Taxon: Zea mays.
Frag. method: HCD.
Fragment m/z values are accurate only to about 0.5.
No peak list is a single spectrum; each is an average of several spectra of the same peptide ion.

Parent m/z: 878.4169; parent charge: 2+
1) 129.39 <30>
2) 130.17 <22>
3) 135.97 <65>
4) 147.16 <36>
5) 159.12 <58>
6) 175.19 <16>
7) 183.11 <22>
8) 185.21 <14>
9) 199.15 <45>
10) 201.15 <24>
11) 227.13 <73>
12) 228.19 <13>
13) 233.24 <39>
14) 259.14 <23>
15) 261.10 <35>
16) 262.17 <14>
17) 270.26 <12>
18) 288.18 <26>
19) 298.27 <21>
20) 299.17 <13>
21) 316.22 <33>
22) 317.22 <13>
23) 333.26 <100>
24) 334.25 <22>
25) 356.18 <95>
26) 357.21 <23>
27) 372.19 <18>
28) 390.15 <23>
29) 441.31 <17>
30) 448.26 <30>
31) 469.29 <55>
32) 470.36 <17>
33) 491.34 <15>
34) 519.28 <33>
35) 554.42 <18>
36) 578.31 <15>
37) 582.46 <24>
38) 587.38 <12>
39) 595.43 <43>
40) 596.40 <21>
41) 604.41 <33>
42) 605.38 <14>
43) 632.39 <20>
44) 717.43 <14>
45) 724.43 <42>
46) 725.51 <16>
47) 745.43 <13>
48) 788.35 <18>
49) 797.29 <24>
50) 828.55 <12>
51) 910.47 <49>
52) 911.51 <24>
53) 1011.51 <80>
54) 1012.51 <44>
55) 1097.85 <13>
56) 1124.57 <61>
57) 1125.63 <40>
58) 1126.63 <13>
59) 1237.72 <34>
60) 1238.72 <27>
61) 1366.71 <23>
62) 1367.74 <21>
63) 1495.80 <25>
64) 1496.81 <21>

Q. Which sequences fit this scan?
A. YPEELLTWEFDWK
Reliability: very high, 99%

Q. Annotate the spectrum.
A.
147.16  y1
333.26  y2
448.26  y3
595.43  y4
724.43  y5
910.47  y6
1011.51  y7
1124.57  y8
1237.72  y9
1366.71  y10
1495.80  y11
797.29  y12^2+
261.10  b2
390.15  b3
519.28  b4
632.39  b5
745.43  b6
316.22  y2-NH3
578.31  y4-NH3
372.19  b3-H2O
828.55  b7-H2O
233.24  a2
491.34  a4
604.41  a5
717.43  a6
159.12  Imm-W
596.40  y4 13C
725.51  y5 13C
911.51  y6 13C
1012.51  y7 13C
1125.63  y8 13C
1238.72  y9 13C
1367.74  y10 13C
1496.81  y11 13C

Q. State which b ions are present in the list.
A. b2, b3, b4, b5 and b6.